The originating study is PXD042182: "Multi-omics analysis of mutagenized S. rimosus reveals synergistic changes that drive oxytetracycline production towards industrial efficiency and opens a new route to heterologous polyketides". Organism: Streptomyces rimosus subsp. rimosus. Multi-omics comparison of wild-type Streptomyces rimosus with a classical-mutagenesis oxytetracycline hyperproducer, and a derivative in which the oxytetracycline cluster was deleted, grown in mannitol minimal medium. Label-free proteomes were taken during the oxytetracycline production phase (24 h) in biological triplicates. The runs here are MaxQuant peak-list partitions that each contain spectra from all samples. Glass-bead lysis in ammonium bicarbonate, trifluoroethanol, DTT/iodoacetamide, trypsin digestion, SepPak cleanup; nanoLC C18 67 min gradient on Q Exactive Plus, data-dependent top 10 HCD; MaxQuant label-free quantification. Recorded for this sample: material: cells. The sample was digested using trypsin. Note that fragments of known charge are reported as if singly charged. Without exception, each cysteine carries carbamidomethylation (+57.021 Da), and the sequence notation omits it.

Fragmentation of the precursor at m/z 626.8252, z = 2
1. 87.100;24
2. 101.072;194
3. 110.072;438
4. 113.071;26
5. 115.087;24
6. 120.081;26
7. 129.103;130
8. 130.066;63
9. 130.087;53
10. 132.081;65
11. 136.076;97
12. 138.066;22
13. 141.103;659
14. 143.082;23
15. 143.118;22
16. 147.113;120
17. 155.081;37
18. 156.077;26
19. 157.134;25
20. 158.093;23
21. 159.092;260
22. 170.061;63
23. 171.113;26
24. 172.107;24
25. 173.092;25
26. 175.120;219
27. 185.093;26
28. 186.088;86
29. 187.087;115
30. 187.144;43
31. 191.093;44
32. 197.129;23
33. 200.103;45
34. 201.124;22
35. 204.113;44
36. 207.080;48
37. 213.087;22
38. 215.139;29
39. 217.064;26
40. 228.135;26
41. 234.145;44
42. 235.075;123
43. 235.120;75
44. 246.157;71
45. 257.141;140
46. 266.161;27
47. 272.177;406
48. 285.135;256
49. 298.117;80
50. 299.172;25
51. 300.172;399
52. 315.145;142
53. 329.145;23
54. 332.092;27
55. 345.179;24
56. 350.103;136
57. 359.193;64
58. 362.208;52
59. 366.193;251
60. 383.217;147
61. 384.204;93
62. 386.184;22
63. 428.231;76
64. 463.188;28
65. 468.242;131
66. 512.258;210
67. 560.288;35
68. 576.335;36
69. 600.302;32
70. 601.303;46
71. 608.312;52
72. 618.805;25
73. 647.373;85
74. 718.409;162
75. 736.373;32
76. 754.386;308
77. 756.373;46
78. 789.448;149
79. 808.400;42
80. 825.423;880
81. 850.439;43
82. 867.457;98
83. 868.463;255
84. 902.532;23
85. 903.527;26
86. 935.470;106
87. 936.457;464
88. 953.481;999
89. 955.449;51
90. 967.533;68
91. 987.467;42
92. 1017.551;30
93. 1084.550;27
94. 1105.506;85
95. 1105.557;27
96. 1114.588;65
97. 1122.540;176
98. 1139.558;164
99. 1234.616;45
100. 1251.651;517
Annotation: 953.48 -> y8, 825.42 -> y7, 936.46 -> y8-NH3, 110.07 -> immonium H, 272.18 -> a2, 300.17 -> b2, 754.39 -> y6, 159.09 -> immonium W, 366.19 -> y3-NH3, 175.12 -> y1, 512.26 -> y4, 101.07 -> immonium Q, 1122.54 -> y9-NH3, 1139.56 -> y9, 383.22 -> y3, 315.15 -> internal WQ, 468.24 -> y8-H2O^2+, 935.47 -> y8-H2O, 428.23 -> b3, 246.16 -> y2, 608.31 -> y5-NH3, 200.10 -> internal QA, 808.40 -> y7-NH3, 736.37 -> y6-H2O, 172.11 -> internal QA-CO, 158.09 -> y1-NH3, 329.15 -> internal QAE, 386.18 -> internal WQA
Call: IWQAEIEHAR
Confidence: 99%
Modified residues: none; Elemental formula: C56H85N17O16; Theoretical neutral mass: 1251.6360 Da; Intensity explained: 54%; Cleavages seen: 8 of 9; Source protein: DinB superfamily protein (SRIMR7_35320, A0ABY3ZBD2); Protein positions: 99-108; Taxon: Streptomyces rimosus; Measured neutral mass: 1251.636 Da; Residues whose order the peaks leave open: E5-I6